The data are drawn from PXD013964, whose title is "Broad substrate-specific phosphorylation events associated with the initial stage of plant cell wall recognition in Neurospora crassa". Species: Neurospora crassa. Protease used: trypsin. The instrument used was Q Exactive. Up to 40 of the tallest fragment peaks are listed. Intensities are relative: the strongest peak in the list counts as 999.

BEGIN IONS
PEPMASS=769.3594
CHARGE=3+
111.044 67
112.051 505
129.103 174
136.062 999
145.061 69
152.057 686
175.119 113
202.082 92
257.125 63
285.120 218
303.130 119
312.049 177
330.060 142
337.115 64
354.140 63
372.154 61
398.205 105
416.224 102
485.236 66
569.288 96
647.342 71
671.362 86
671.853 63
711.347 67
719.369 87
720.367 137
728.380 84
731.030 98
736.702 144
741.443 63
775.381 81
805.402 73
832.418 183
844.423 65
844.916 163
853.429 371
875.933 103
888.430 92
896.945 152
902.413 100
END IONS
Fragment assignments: y(1) 175.119, y(4) 416.224, y(18)++ 902.413, b(2) 145.061, b(3) 202.082, b(4) 303.130, y(13)-H3PO4++ 647.342, y(15)-H3PO4++ 719.369, y(18)-H3PO4++ 853.429, b(4)-H2O 285.120, b(5)-H2O 398.205, b(6)-H2O 485.236, b(20)-H3PO4++ 896.945, parent-H3PO4+++ 736.702
Candidates:
#1 SGGTLSPGNGSPASSRPGS(+79.97)RPGSR - 30%
#2 SGGTLSPGNGSPASS(+79.97)RPGSRPGSR - 25%
#3 SGGTLSPGNGSPAS(+79.97)SRPGSRPGSR - 25%
#4 SGGTLSPGNGS(+79.97)PASSRPGSRPGSR - 5%
From protein: Interferon-related developmental regulator N-terminal domain-containing protein (NCU04256, Q1K7I8)
Location: 29-52
Protein's organism: Neurospora crassa
Precursor neutral mass: 2305.056 Da